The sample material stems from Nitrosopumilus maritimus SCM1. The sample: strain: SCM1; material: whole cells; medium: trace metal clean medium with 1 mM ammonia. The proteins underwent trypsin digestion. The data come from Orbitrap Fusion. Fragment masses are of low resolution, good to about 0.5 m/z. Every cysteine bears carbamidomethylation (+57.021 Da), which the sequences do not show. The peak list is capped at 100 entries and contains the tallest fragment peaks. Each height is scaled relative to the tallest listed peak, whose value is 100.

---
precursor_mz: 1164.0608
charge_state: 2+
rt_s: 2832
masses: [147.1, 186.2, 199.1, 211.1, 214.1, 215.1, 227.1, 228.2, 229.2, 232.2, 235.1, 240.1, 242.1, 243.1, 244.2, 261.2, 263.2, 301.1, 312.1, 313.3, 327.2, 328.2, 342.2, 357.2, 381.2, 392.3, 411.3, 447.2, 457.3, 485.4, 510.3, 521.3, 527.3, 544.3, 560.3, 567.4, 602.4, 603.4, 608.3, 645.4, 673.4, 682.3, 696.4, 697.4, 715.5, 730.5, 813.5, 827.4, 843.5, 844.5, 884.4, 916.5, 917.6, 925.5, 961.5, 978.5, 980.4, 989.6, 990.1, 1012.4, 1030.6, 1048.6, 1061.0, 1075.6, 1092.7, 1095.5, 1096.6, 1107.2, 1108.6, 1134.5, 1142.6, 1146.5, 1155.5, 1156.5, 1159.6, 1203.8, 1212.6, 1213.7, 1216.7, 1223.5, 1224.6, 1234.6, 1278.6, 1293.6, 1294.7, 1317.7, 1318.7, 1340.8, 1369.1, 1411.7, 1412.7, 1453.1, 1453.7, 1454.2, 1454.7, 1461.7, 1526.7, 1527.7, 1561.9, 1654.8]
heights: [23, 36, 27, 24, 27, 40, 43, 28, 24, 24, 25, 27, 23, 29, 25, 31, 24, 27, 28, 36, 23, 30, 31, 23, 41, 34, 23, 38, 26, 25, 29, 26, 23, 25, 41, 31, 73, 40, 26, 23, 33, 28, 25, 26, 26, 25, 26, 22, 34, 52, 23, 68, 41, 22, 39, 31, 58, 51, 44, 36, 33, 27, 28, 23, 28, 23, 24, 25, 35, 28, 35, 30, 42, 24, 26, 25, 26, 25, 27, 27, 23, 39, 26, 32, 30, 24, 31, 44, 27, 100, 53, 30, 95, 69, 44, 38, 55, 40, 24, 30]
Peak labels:
m/z 147.1: y1 +K
m/z 381.2: y3 +FS
m/z 510.3: y4 +E
m/z 696.4: y6 +AD
m/z 1156.5: y10
m/z 1411.7: y13 +PSA
m/z 1526.7: y14 +D
m/z 1654.8: y15 +K
m/z 884.4: y16^2 +L
m/z 989.6: y18^2 +PI
m/z 263.2: b2 +DF
m/z 447.2: b4 +SP
m/z 560.3: b5 +I
m/z 673.4: b6 +L
m/z 916.5: b8 +KD
m/z 608.3: y5-NH3
m/z 235.1: a2
m/z 645.4: a6
m/z 917.6: b8+i
m/z 1412.7: y13+i
m/z 1527.7: y14+i
Likeliest peptide: DFSPILKDPSAMESIADEFSK
Confidence in the match: 0.99
Lower-ranked matches: none
Molecular formula: C103H159N23O36S; Theoretical neutral mass: 2326.1039 Da; Precursor error: +1.4 ppm; Observed mass: 2326.107 Da; Order not fixed by the main ion series: D1-F2, P9-A11, M12-I15, A16-D17, F19-S20